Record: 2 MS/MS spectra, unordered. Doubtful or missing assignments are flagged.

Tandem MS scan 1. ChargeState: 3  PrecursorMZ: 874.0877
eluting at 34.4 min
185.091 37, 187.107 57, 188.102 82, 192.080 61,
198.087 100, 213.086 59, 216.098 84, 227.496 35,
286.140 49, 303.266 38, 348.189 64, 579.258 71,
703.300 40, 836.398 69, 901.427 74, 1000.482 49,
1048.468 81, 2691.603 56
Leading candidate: NTLAGHSGYVNTVAVSPDGSLC(cam)ASGGK picked at isotope +1
Probability correct: 0.90
Chemical formula: C109H175N33O40S
Calculated mass: 2618.2395 Da
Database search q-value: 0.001
Observed mass: 2619.241 Da (M+1 peak)
Stretches of unproven order: N1-T2, L3-Y9, N11-S16, P17-D18, G19-L21, C22-A23, S24-K27
Fragment matches:
348.189 y4
579.258 y6
836.398 y9
1048.468 y11
216.098 b2
901.427 b9
1000.482 b10
187.107 y2-NH3
198.087 b2-H2O
188.102 a2
185.091 SP internal
213.086 PD internal

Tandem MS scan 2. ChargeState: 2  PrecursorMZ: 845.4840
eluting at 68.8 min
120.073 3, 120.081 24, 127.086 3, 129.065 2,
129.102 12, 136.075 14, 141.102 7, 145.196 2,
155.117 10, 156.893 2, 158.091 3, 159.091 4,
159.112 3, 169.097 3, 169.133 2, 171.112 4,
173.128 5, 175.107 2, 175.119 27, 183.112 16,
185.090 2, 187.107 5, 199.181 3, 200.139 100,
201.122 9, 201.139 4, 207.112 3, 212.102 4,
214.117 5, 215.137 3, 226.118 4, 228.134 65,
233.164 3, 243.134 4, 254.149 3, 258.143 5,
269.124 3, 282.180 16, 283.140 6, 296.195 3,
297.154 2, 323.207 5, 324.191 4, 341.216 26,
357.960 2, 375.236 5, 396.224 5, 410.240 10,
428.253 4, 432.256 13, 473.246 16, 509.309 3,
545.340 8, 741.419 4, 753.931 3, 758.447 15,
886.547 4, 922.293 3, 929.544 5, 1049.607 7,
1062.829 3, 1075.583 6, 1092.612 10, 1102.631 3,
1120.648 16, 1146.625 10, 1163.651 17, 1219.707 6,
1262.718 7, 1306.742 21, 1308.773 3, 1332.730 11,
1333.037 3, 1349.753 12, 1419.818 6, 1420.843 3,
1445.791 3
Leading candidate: NLLSVAYK(carb)NVIGSLR
Probability correct: 0.45
Alternative assignments: NLISVAYK(carb)NVIGSLR (0.45)
These differ only by I and L, which have the same mass.
Observed mass: 1688.953 Da
Fragment matches (top candidate):
175.119 y1
375.236 y3
432.256 y4
545.340 y5
758.447 y7
929.544 y8
1092.612 y9
1163.651 y10
1262.718 y11
1349.753 y12
228.134 b2
341.216 b3
428.253 b4
158.091 y1-NH3
741.419 y7-NH3
1075.583 y9-NH3
1146.625 y10-NH3
1332.730 y12-NH3
323.207 b3-H2O
324.191 b3-NH3
410.240 b4-H2O
509.309 b5-H2O
200.139 a2
159.112 SV-CO internal
169.097 SV-H2O internal
171.112 VA internal
173.128 LS-CO internal
183.112 LS-H2O internal
187.107 SV internal
201.122 LS internal
214.117 NV internal
258.143 SVA internal
136.075 Y immonium

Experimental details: For digestion, trypsin was used. The fragments were produced by HCD.